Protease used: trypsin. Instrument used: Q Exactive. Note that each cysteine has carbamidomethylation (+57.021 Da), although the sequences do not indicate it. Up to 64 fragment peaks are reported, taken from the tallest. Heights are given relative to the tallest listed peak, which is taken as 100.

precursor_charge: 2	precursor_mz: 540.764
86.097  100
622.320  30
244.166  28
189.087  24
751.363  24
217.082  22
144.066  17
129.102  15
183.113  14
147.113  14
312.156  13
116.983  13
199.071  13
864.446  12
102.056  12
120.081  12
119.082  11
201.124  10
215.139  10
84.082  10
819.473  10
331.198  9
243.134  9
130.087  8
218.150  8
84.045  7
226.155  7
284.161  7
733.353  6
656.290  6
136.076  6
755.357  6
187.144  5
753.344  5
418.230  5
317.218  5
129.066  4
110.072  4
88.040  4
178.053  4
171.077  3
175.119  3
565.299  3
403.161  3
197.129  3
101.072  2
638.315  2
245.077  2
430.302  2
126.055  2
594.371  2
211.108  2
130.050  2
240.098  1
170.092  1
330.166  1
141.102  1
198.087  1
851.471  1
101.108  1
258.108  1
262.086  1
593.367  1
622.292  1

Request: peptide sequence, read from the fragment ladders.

The precursor appears at m/z 540.764 with charge 2+; its neutral mass is 1079.513 Da.

The y ions, taken from the C-terminus, build up from water plus a proton (19.018):
y1 147.113: +128.095 = K
y2 244.166: +97.053 = P
y3 331.198: +87.032 = S
y4 418.230: +87.032 = S
y5 565.299: +147.069 = F
y6 622.320: +57.021 = G
y7 751.363: +129.043 = E
y8 864.446: +113.083 = L/I
Delta (MH+ - last y): 216.07 = perhaps D + T, or E + S (order unknown)

b series | from N-terminus | start H+ (1.007):
b2 217.082: +216.075 = perhaps D + T, or E + S (order unknown)
b3 330.166: +113.084 = L/I

Combined: <gap 216.075>LEGFSSPK. These steps give only the mass of each gap. Any L could be I.

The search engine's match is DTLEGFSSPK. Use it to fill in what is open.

- DT: calculated 216.075, observed 216.075
Total: 1079.514 Da calculated, 1079.513 Da from the precursor.

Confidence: 0.99
Interpreted peaks: 86.10 -> imm(L/I), 622.32 -> y6, 244.17 -> y2, 189.09 -> a2, 751.36 -> y7, 217.08 -> b2, 129.10 -> y1-18, 147.11 -> y1, 312.16 -> b3-18, 199.07 -> b2-18, 864.45 -> y8, 102.06 -> imm(E), 120.08 -> imm(F), 215.14 -> int TL, 84.08 -> imm(K-17), 331.20 -> y3, 243.13 -> int LE, 130.09 -> y1-17, 84.05 -> imm(E-18), 226.16 -> y2-18, 733.35 -> y7-18, 187.14 -> int TL-28, 418.23 -> y4, 88.04 -> a1, 565.30 -> y5, 197.13 -> int TL-18, 330.17 -> b3, 101.11 -> imm(K)